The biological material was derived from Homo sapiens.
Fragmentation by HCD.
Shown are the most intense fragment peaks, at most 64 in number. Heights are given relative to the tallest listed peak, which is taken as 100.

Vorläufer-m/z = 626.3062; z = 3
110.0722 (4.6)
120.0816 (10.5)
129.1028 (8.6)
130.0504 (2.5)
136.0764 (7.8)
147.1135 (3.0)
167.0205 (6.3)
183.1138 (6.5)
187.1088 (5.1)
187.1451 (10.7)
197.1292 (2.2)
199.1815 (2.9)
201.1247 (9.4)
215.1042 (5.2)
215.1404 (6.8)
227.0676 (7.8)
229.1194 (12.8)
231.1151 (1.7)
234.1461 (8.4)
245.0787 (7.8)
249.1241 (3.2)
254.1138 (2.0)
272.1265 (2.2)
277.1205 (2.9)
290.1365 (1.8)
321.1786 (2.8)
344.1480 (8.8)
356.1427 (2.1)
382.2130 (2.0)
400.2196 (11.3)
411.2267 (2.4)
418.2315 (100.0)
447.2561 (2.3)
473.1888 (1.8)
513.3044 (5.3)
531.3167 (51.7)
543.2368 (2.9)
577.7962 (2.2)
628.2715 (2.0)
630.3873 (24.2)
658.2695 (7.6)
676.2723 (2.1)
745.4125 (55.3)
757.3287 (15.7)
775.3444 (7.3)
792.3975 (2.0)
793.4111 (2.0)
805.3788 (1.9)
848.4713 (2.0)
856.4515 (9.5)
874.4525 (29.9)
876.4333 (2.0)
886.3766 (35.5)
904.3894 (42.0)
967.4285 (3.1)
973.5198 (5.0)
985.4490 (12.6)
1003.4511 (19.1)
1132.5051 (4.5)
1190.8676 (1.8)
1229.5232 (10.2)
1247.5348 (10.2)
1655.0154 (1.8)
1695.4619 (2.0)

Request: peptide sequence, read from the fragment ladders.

The 3+ precursor ion, m/z 626.3062, has neutral mass 1875.897 Da.

y series, C-terminal residue first, counted from water plus a proton (19.018):
y1 147.1135: +128.0957 = K
y2 234.1461: +87.0326 = S
y3 321.1786: +87.0325 = S
y4 418.2315: +97.0529 = P
y5 531.3167: +113.0852 = L/I
y6 630.3873: +99.0706 = V
y7 745.4125: +115.0252 = D
y8 874.4525: +129.0400 = E
y9 973.5198: +99.0673 = V
Interval from the last y ion to the full peptide (MH+): 903.38 = an unresolved gap

From a start of one proton (1.007), the b ions read from the N-terminal end:
b2 277.1205: +276.1132 = perhaps E + F (order unknown)
b 676.2723: +399.1518 = an unresolved gap
b 775.3444: +99.0721 = V
b 904.3894: +129.0450 = E
b 1003.4511: +99.0617 = V
b 1132.5051: +129.0540 = E
b 1247.5348: +115.0297 = D

Sequence with mass gaps: <276.1132><399.1518>VEVEDVLPSSK. L = Leu or Ile.

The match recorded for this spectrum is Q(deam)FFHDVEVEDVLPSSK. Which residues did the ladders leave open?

Gap 276.1132 -> Q(deam)F (276.111)
Gap 399.1518 -> FHD (399.154)
Calculated mass 1875.889 Da; observed 1875.897 Da.

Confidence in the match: 0.99
Assigned peaks: 110.0722 = imm. H, 120.0816 = imm. F, 129.1028 = y1-H2O+, 147.1135 = y1+, 187.1088 = DV-CO internal, 201.1247 = VE-CO internal, 215.1042 = DV internal, 227.0676 = ED-H2O internal, 229.1194 = VE internal, 234.1461 = y2+, 245.0787 = ED internal, 249.1241 = a2+, 272.1265 = b4-H2O++, 277.1205 = b2+, 321.1786 = y3+, 344.1480 = DVE internal, 400.2196 = y4-H2O+, 418.2315 = y4+, 473.1888 = EVED internal, 513.3044 = y5-H2O+, 531.3167 = y5+, 543.2368 = b4-H2O+, 630.3873 = y6+, 658.2695 = b5-H2O+, 676.2723 = b5+, 745.4125 = y7+, 757.3287 = b6-H2O+, 775.3444 = b6+, 792.3975 = y14-NH3++, 856.4515 = y8-H2O+, 874.4525 = y8+, 886.3766 = b7-H2O+, 904.3894 = b7+, 973.5198 = y9+, 985.4490 = b8-H2O+, 1003.4511 = b8+, 1132.5051 = b9+, 1229.5232 = b10-H2O+, 1247.5348 = b10+